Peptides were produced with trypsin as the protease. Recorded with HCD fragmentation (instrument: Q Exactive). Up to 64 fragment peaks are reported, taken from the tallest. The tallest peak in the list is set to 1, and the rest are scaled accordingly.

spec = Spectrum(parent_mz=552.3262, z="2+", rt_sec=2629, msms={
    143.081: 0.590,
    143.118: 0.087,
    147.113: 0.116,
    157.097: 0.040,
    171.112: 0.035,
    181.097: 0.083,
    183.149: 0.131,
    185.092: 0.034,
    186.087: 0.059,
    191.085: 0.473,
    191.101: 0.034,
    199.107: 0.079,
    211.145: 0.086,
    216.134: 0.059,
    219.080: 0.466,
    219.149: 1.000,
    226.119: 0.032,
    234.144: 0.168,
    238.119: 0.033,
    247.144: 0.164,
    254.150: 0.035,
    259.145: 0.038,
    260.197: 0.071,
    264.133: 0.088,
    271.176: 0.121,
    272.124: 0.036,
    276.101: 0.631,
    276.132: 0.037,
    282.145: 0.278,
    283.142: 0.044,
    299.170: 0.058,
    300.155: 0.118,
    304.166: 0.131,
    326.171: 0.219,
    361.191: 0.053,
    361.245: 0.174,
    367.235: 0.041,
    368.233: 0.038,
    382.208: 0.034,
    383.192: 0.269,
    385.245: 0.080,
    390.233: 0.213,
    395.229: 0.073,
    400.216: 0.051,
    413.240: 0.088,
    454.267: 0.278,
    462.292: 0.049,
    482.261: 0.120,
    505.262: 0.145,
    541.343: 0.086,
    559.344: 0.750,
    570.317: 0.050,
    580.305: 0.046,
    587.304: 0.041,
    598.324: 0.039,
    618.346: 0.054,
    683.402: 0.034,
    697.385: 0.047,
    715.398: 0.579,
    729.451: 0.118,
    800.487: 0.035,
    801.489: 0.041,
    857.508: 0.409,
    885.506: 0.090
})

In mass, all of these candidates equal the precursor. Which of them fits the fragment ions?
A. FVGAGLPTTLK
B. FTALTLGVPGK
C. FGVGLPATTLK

A, i.e. FVGAGLPTTLK. Match counts for b and y ions: 10 for A, 1 for B and 7 for C.

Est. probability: 0.99
Assigned peaks: 147.113 = y1; 260.197 = y2; 361.245 = y3; 462.292 = y4; 559.344 = y5; 729.451 = y7; 800.487 = y8; 857.508 = y9; 247.144 = b2; 304.166 = b3; 219.149 = a2; 186.087 = internal GAG; 282.145 = internal PTT-H2O; 299.170 = internal GAGL; 300.155 = internal PTT; 413.240 = internal LPTT